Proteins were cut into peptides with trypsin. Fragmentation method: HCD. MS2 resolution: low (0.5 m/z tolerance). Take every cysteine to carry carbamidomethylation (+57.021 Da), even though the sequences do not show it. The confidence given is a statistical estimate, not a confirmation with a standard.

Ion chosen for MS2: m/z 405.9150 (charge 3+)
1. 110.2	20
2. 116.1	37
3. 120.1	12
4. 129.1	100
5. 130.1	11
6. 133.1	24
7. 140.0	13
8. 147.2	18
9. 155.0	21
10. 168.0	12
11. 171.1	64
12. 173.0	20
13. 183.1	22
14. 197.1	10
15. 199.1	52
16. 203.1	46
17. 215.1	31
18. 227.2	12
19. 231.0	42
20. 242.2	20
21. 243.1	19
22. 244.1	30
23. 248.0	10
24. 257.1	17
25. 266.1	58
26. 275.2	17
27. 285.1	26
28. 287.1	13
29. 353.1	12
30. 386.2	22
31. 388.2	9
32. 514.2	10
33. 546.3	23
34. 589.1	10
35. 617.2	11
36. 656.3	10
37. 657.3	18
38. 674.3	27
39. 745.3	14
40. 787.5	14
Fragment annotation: 147.2 y1 +K | 275.2 y2 +K | 388.2 y3 +L | 546.3 y5 +SA | 183.1 y5 3+ | 674.3 y6 +Q | 787.5 y7 +L | 199.1 b2 +VV | 215.1 b4 2+ +TE | 129.1 y1-H2O | 171.1 a2
Proposed peptides: {"VVTELQSALKK": "99%"}
Chemical formula: C54H98N14O17
Precursor mass error: -0.2 ppm
Backbone bonds with an ion: 7 of 10
Order not shown by the fragments: T3-E4, S7-A8